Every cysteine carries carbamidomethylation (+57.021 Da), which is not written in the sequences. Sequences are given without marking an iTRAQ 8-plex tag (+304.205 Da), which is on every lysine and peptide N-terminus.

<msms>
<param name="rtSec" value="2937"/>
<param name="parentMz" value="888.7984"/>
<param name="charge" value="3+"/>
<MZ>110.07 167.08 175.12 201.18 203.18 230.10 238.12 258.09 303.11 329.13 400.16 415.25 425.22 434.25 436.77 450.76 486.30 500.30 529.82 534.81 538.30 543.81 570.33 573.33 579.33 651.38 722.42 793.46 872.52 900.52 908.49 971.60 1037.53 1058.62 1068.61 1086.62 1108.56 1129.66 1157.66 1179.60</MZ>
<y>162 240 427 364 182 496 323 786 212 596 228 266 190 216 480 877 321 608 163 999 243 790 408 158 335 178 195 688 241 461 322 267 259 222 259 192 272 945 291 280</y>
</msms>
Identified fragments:
ion	m/z
y1	175.12
y3	425.22
y4	538.30
y5	651.38
y6	722.42
y7	793.46
y8	908.49
y9	1037.53
y10	1108.56
y11	1179.60
b1	434.25
b5^2+	415.25
b6	900.52
b6^2+	450.76
b7^2+	500.30
b8	1086.62
b8^2+	543.81
b9	1157.66
b9^2+	579.33
b2-NH3	573.33
b8-H2O	1068.61
b8-H2O^2+	534.81
b9-H2O^2+	570.33
a6	872.52
a8	1058.62
a9	1129.66
internal PC-CO	230.10
internal PC	258.09
internal CAA	303.11
internal APC	329.13
internal APCA	400.16
Assignment: ERPAAAVSAPCAAAEDAAILYSR [0.99]
Modifications: only the fixed ones
Formula: C107[13C]7H186N33[15N]O37S
Calculated monoisotopic mass: 2663.3644 Da
Precursor mass error: +3.4 ppm
Explained intensity: 83%
Bond coverage: 16 of 22

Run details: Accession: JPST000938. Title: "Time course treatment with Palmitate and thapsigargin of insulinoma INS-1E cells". The analysed material came from Rattus rattus. Recorded for this sample: material: INS-1E insulinoma cells; strain: INS-1E. Digestion protease: trypsin. MS instrument: LTQ Orbitrap Velos | fragmentation: HCD.